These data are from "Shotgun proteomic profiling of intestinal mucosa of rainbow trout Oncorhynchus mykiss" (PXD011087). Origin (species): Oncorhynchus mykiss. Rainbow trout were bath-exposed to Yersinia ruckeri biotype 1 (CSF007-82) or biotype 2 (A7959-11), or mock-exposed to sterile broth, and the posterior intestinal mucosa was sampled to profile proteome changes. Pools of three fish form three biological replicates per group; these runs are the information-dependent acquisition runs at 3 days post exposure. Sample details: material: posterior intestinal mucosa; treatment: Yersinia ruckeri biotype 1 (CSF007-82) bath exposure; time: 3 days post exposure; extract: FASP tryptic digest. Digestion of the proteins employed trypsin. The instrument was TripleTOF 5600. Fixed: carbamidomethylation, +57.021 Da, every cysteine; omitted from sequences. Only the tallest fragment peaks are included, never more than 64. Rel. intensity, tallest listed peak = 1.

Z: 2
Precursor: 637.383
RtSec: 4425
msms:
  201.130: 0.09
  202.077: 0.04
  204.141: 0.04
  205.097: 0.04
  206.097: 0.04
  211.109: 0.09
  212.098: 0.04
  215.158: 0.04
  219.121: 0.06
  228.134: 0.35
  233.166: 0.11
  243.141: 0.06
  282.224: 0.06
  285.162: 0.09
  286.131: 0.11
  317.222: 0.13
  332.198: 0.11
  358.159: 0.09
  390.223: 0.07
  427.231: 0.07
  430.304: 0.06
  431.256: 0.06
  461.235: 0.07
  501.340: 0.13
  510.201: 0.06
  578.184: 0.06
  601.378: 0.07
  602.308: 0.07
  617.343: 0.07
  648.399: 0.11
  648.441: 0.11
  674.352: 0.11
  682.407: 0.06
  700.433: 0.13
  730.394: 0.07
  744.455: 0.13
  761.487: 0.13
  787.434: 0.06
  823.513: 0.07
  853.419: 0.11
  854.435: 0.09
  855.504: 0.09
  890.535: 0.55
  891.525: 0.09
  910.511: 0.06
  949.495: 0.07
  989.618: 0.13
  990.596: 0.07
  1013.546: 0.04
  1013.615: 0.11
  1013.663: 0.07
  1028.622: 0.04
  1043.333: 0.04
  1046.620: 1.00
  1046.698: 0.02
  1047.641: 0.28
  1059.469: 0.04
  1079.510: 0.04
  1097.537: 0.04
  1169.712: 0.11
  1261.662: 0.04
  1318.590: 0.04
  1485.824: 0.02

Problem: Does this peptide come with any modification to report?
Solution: Nope.

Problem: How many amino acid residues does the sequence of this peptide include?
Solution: A total of 12 residues.

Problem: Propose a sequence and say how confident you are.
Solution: NIGVEIFALGIK (0.99)

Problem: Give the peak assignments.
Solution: 317.222: y3, 430.304: y4, 501.340: y5, 648.399: y6, 761.487: y7, 890.535: y8, 989.618: y9, 1046.620: y10, 228.134: b2, 744.455: y7-NH3, 1028.622: y10-H2O, 211.109: b2-NH3, 332.198: int. IFA